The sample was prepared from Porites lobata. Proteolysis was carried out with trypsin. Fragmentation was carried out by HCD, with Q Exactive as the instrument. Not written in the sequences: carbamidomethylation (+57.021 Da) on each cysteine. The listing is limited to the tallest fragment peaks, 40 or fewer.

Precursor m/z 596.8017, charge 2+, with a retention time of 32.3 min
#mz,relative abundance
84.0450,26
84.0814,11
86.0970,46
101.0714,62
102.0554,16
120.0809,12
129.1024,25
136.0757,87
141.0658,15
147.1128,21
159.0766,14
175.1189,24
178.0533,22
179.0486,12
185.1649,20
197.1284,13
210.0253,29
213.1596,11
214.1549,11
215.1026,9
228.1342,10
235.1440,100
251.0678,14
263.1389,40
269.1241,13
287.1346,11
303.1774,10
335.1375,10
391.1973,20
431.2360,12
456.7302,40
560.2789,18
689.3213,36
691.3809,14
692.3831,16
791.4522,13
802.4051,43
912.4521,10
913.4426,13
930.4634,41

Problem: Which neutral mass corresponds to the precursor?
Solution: The neutral mass is 1191.589 Da, from (m/z − 1.00728) × 2.

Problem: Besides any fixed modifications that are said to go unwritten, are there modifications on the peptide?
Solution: No, none.

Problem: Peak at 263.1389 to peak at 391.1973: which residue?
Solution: The peaks are 128.0584 apart, matching glutamine (Q) with residue mass 128.0586.

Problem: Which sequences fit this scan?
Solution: YVQLEEQQR
Confidence in the match: very high

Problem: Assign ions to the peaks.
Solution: 84.05 imm E-18; 86.10 imm L/I; 101.07 imm Q; 102.06 imm E; 136.08 imm Y; 175.12 y(1); 228.13 int. VQ; 235.14 a(2); 263.14 b(2); 303.18 y(2); 391.20 b(3); 431.24 y(3); 456.73 y(7)-18^2+; 560.28 y(4); 689.32 y(5); 802.41 y(6); 912.45 y(7)-18; 913.44 y(7)-17; 930.46 y(7)

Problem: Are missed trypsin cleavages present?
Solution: The peptide contains none.